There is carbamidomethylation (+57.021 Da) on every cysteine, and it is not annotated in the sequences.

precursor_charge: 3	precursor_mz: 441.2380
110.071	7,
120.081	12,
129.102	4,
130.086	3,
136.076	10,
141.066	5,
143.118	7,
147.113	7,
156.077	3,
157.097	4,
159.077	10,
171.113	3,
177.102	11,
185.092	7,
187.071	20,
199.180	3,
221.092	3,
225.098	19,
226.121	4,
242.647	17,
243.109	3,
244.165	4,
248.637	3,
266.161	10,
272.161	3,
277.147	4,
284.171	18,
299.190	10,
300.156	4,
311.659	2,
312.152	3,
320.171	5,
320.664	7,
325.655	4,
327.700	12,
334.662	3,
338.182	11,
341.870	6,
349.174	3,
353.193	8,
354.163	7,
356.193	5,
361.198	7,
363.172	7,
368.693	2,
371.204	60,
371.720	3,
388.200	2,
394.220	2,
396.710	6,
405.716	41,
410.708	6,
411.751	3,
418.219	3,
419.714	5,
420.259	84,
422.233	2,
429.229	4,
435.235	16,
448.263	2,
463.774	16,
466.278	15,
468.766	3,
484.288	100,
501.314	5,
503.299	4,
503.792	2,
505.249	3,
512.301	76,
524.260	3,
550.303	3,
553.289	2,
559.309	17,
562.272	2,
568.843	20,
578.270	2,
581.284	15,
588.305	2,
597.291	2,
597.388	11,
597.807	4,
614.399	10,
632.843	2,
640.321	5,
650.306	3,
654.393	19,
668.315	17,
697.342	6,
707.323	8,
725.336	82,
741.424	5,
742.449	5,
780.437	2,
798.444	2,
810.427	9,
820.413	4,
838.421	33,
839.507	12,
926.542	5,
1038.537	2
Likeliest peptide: GFRYGSGLLSHK (prob. 99%)
Chemical formula: C60H92N18O16
Precursor error: -1.3 ppm
Bond coverage: 11 of 11
Order taken from the database: none
Explained peaks:
* 147.113 = y1
* 284.171 = y2
* 371.204 = y3
* 484.288 = y4
* 242.647 = y4++
* 299.190 = y5++
* 654.393 = y6
* 327.700 = y6++
* 741.424 = y7
* 798.444 = y8
* 559.309 = y10++
* 632.843 = y11++
* 422.233 = y11+++
* 361.198 = b3
* 524.260 = b4
* 581.284 = b5
* 668.315 = b6
* 334.662 = b6++
* 725.336 = b7
* 363.172 = b7++
* 838.421 = b8
* 419.714 = b8++
* 1038.537 = b10
* 588.305 = b11++
* 129.102 = y1-H2O
* 130.086 = y1-NH3
* 266.161 = y2-H2O
* 353.193 = y3-H2O
* 466.278 = y4-H2O
* 780.437 = y8-H2O
* 550.303 = y10-H2O++
* 650.306 = b6-H2O
* 325.655 = b6-H2O++
* 707.323 = b7-H2O
* 354.163 = b7-H2O++
* 820.413 = b8-H2O
* 410.708 = b8-H2O++
* 177.102 = a2
* 553.289 = a5
* 640.321 = a6
* 697.342 = a7
* 810.427 = a8
* 435.235 = prec-H2O+++
* 143.118 = internal-GL-CO
* 171.113 = internal-GL
* 221.092 = internal-YG
* 225.098 = internal-SH
* 320.171 = internal-RY
* 338.182 = internal-LSH
* 110.071 = immonium H
* 120.081 = immonium F
* 136.076 = immonium Y

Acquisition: Experimental condition: run type: standard. Fragmentation mode: HCD. Origin: chemical peptide synthesis.